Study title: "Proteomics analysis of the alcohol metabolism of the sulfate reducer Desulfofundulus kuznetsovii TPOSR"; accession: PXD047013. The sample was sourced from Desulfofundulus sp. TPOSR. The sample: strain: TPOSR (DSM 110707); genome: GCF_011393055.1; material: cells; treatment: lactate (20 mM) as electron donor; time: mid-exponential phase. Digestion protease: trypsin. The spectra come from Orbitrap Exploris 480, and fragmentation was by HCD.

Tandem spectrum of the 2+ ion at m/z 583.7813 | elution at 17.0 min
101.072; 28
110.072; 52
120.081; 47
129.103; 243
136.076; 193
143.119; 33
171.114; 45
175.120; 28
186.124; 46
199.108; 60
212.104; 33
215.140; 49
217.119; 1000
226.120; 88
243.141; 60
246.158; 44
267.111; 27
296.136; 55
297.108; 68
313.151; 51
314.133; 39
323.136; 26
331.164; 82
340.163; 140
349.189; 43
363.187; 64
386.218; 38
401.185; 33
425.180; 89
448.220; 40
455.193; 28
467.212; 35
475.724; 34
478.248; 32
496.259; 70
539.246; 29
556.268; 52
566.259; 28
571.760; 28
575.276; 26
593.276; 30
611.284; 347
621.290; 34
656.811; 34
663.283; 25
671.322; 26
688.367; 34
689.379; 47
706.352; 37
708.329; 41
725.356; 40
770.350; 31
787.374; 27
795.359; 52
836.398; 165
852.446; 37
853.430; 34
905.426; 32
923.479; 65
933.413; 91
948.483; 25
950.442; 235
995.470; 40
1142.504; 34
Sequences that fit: {"FGKYDPQNPT": 0.99}
PTMs: none; Formula: C53H75N13O17; Error: +6.6 ppm; Explained intensity: 62%; Bonds covered: 4 of 9; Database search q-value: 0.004; Protein match: Dissimilatory sulfite reductase beta subunit (SAMN02745219_00873, A0A1M6DA33); Location: 8-17; Precursor neutral mass: 1165.548 Da; Residues the ladder does not order: F1-Y4, P6-Q7, P9-T10
Matched peaks: 217.119 = y2, 611.284 = b5, 950.442 = b8, 136.076 = imm(Y), 836.398 = b7, 340.163 = internal-PQN, 933.413 = b8-NH3, 226.120 = internal-PQ, 331.164 = y3, 496.259 = b4, 199.108 = y2-H2O, 313.151 = y3-H2O, 120.081 = imm(F), 186.124 = internal-GK, 349.189 = internal-GKY, 314.133 = y3-NH3, 467.212 = b8-NH3²⁺, 475.724 = b8²⁺, 212.104 = internal-NP, 478.248 = b4-H2O, 593.276 = b5-H2O, 539.246 = y5-NH3, 101.072 = imm(Q), 455.193 = internal-DPQN